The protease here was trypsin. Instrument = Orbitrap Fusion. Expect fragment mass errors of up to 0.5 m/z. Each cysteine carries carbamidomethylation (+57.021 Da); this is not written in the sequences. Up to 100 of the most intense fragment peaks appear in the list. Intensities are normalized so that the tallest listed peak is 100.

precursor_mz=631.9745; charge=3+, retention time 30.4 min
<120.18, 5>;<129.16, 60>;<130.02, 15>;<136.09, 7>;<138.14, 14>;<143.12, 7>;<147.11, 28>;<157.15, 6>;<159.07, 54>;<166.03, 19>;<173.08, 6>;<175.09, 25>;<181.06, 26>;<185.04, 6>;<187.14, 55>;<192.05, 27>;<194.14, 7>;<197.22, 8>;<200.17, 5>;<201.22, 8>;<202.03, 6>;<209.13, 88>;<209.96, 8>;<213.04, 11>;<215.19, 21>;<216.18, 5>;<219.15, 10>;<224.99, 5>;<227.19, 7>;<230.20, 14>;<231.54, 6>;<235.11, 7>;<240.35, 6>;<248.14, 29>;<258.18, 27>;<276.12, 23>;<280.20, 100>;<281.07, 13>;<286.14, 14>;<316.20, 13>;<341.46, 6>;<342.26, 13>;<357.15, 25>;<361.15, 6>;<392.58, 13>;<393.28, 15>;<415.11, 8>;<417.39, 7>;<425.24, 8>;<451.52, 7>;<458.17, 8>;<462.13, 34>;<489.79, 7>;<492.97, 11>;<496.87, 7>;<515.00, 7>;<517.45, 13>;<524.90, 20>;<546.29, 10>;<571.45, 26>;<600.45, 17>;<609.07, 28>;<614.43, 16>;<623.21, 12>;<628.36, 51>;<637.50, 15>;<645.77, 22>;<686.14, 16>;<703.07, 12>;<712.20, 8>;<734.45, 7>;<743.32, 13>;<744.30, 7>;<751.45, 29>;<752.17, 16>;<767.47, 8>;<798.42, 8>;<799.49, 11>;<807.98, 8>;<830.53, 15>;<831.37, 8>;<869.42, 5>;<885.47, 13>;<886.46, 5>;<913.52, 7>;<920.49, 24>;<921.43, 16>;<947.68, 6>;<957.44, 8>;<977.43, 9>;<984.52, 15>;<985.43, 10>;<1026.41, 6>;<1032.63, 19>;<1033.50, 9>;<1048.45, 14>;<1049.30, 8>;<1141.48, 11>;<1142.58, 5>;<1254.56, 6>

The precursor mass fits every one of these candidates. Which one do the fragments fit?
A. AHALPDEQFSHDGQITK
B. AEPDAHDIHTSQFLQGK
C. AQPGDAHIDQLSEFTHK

A, sequence AHALPDEQFSHDGQITK. Matched b and y ions stand at 19 for A, 6 for B and 6 for C.

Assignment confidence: very high
Annotation:
y1	147.11
y2	248.14
y3	361.15
y5	546.29
y7	798.42
y8	885.47
y9	1032.63
y12 2+	703.07
y13 2+	751.45
y14 2+	807.98
b2	209.13
b3	280.20
b4	393.28
b4 2+	197.22
b7	734.45
b14 2+	767.47
y1-H2O	129.16
y2-H2O	230.20
a2 or y3 2+	181.06
imm(F)	120.18
y8 isotope	886.46
y9 isotope	1033.50